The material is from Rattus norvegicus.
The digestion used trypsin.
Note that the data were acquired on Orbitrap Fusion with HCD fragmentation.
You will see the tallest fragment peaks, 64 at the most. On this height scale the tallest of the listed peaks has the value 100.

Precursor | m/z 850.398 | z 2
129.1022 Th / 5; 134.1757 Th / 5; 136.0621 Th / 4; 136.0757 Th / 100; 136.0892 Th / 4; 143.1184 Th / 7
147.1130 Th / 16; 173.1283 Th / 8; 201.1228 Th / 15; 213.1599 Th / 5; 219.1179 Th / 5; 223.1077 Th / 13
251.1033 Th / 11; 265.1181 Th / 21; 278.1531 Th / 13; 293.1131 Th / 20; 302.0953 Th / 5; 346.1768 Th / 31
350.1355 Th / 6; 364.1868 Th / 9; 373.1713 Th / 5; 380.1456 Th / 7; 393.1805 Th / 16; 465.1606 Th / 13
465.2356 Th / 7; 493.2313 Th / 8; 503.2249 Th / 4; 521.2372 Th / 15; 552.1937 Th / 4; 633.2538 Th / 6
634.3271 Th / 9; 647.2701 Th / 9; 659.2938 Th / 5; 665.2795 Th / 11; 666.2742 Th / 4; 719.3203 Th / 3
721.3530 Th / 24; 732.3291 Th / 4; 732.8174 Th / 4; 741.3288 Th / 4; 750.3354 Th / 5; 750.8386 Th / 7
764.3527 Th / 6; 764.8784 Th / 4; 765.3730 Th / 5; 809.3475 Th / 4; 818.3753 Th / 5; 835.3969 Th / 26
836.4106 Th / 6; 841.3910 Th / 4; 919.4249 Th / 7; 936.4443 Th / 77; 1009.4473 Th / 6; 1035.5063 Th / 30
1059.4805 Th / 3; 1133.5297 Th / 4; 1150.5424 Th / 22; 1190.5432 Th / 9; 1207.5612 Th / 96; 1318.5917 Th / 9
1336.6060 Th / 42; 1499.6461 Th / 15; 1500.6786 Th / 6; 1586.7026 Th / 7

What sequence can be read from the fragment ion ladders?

Converting the precursor at m/z 850.398 (2+) to neutral mass gives 1698.781 Da.

y ions in order from the C-terminus, measured from water plus a proton (19.018):
y1 147.1130: +128.0952 = K
y2 278.1531: +131.0401 = M
y3 393.1805: +115.0274 = D
y4 521.2372: +128.0567 = Q
y5 634.3271: +113.0899 = L/I
y6 721.3530: +87.0259 = S
y7 835.3969: +114.0439 = N
y8 936.4443: +101.0474 = T
y9 1035.5063: +99.0620 = V
y10 1150.5424: +115.0361 = D
y11 1207.5612: +57.0188 = G
y12 1336.6060: +129.0448 = E
y14 1586.7026: +250.0966 = perhaps S + Y (order unknown)
Taking the last y ion from MH+ leaves 113.09 = L/I

b series, N-terminal end first, starting from the mass of a proton (1.007):
b2 201.1228: +200.1155 = perhaps L/I + S, or T + V (order unknown)
b3 364.1868: +163.0640 = Y
b4 493.2313: +129.0445 = E
b6 665.2795: +172.0482 = perhaps D + G (order unknown)
b7 764.3527: +99.0732 = V

b 201.1228 plus y 1586.7026 differs from the neutral mass plus two protons by 87.03 = S

For the matched peptide, LSYEGDVTNSLQDMK, the calculated mass is 1698.777 Da. Telling L from I takes more than these masses.

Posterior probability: 0.99
Assigned peaks: 147.1130 (y1), 278.1531 (y2), 393.1805 (y3), 521.2372 (y4), 634.3271 (y5), 721.3530 (y6), 835.3969 (y7), 936.4443 (y8), 1035.5063 (y9), 1150.5424 (y10), 1207.5612 (y11), 1336.6060 (y12), 750.3354 (y13^2), 1586.7026 (y14), 201.1228 (b2), 364.1868 (b3), 493.2313 (b4), 665.2795 (b6), 764.3527 (b7), 129.1022 (y1-H2O), 503.2249 (y4-H2O), 818.3753 (y7-NH3), 919.4249 (y8-NH3), 1133.5297 (y10-NH3), 1190.5432 (y11-NH3), 1318.5917 (y12-H2O), 741.3288 (y13-H2O^2), 346.1768 (b3-H2O), 647.2701 (b6-H2O), 173.1283 (a2), 465.2356 (a4), 841.3910 (precursor-H2O^2), 223.1077 (int SY-CO), 251.1033 (int SY), 265.1181 (int YE-CO), 293.1131 (int YE), 350.1355 (int YEG), 373.1713 (int GDVT), 380.1456 (int SYE), 465.1606 (int YEGD), 136.0757 (immonium Y), 750.8386 (y13^2+i)